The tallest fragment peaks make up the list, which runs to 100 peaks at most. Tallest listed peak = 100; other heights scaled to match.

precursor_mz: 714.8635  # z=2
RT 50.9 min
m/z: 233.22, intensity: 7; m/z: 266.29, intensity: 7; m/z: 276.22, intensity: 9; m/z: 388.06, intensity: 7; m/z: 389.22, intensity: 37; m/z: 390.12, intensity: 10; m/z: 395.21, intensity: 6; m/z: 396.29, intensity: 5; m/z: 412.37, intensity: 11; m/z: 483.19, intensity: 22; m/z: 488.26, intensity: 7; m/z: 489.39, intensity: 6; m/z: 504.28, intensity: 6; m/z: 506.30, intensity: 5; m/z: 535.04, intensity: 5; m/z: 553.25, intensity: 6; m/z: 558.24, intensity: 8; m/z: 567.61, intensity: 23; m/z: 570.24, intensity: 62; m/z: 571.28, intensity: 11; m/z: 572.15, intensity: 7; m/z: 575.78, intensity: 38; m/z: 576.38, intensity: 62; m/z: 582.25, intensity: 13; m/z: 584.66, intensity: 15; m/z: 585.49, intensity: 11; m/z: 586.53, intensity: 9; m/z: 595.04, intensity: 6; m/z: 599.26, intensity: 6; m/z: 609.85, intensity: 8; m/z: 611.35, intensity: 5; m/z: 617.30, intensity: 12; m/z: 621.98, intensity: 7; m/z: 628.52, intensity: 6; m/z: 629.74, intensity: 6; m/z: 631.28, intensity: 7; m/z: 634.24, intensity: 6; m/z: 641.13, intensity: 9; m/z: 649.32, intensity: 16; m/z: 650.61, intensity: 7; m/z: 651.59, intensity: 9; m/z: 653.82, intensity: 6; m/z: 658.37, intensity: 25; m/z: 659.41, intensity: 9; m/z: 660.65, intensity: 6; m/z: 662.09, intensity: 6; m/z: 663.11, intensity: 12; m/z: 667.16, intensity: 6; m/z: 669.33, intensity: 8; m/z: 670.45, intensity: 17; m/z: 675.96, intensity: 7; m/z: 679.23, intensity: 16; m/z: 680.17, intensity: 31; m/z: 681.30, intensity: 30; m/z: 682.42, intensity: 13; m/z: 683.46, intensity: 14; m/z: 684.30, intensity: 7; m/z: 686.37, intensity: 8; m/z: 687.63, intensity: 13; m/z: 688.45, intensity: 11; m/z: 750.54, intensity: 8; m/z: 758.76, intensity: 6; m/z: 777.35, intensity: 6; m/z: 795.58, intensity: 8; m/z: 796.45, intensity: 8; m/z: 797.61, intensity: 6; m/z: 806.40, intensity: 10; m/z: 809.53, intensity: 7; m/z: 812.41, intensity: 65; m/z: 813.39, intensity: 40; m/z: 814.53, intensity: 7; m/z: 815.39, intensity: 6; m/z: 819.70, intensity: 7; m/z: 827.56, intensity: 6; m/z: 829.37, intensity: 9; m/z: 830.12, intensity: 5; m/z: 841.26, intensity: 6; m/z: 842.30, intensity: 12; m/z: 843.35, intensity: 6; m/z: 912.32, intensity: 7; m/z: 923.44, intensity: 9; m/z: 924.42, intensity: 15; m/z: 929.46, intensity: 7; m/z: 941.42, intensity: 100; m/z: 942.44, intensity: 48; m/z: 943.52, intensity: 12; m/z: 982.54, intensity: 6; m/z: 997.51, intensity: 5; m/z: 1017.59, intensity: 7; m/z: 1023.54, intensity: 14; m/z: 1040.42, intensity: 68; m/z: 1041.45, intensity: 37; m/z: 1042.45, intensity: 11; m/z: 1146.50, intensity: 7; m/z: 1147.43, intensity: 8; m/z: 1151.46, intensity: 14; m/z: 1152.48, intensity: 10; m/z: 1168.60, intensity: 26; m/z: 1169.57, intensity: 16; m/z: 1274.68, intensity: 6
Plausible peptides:
1. LFQVENQSAQEK[Label:13C(6)15N(2)] [99%]
PTMs: a heavy SILAC label on K12; Formula: C55[13C]6H97N15[15N]2O22; Monoisotopic mass: 1427.7136 Da; Explained intensity: 50%; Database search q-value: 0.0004; Species: Homo sapiens; Measured neutral mass: 1427.712 Da
Peak identities: 233.22 a2, 389.22 b3, 390.12 b3 isotope, 395.21 y3-NH3, 483.19 y4, 488.26 b4, 553.25 y5-NH3, 570.24 y5, 571.28 y5 isotope, 575.78 y10-H2O++, 599.26 b5-H2O, 617.30 b5, 658.37 y11++, 812.41 y7, 813.39 y7 isotope, 842.30 b7-NH3, 843.35 b7-NH3 isotope, 923.44 y8-H2O, 924.42 y8-NH3, 929.46 b8-NH3, 941.42 y8, 942.44 y8 isotope, 1017.59 b9, 1040.42 y9, 1041.45 y9 isotope, 1168.60 y10, 1169.57 y10 isotope, 1274.68 b11

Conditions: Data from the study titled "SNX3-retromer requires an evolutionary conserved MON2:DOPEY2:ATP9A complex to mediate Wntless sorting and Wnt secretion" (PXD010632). The sample was obtained from Homo sapiens. Protease used: trypsin. The instrument was LTQ Orbitrap Velos, and the fragmentation method was CID. The fragment scans are low resolution (about ±0.5 m/z).